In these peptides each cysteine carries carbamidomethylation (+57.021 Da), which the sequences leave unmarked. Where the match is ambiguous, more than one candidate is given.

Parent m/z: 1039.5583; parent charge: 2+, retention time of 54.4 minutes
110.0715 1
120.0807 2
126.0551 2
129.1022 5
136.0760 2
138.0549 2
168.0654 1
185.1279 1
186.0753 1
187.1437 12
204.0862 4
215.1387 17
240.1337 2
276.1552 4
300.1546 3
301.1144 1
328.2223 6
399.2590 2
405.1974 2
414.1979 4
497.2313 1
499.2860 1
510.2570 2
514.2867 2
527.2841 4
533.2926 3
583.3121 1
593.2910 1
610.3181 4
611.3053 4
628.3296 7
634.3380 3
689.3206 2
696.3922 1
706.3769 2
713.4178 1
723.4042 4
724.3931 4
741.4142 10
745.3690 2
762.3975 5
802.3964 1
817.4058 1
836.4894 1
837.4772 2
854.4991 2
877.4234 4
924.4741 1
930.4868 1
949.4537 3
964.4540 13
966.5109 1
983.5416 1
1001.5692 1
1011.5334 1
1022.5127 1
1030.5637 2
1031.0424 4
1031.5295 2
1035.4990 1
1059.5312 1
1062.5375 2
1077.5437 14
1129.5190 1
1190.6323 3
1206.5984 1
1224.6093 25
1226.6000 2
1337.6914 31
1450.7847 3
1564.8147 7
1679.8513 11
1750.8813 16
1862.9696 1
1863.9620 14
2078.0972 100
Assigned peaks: y2 +KE at 276.1552, y3 +E at 405.1974, y4 +K at 533.2926, y5 +T at 634.3380, y6 +Q at 762.3975, y7 +D at 877.4234, y8 +S at 964.4540, y9 +L at 1077.5437, y10 +F at 1224.6093, y11 +I at 1337.6914, y12 +I at 1450.7847, y13 +N at 1564.8147, y14 +D at 1679.8513, y15 +A at 1750.8813, y16 +I at 1863.9620, b2 +TI at 215.1387, b3 +I at 328.2223, b4 +A at 399.2590, b5 +D at 514.2867, b6 +N at 628.3296, b7 +I at 741.4142, b8 +I at 854.4991, b9 +F at 1001.5692, y6-NH3 at 745.3690, y9-H2O at 1059.5312, y10-H2O at 1206.5984, b6-H2O at 610.3181, b6-NH3 at 611.3053, b7-H2O at 723.4042, b7-NH3 at 724.3931, b8-H2O at 836.4894, b8-NH3 at 837.4772, a2 at 187.1437, a7 at 713.4178, precursor-NH3++ at 1031.0424, precursor at 2078.0972, internal-IA at 185.1279, internal-IAD at 300.1546, internal-ADN at 301.1144, internal-IADN at 414.1979, immonium F at 120.0807
Call: TIIADNIIFLSDQTKEKE
ID confidence: 99%
Modifications: none
Formula: C92H152N22O32
Calculated mass: 2077.0943 Da
Explained intensity: 85%
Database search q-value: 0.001
From protein: Single-stranded DNA-binding protein, mitochondrial (SSBP1, Q04837)
Protein's organism: Homo sapiens
Neutral mass: 2077.102 Da

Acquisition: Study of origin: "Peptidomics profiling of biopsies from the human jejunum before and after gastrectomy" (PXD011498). This sample is of Homo sapiens origin. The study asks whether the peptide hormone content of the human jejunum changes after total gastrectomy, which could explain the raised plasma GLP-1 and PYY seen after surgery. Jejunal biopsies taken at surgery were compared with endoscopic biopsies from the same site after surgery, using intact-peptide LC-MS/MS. Sample conditions: material: jejunum biopsy tissue; extract: peptides, guanidine HCl homogenate, acetonitrile precipitation, HLB solid phase extraction, reduced and alkylated. Digestion protocol: none (no protease). Recorded on Q Exactive.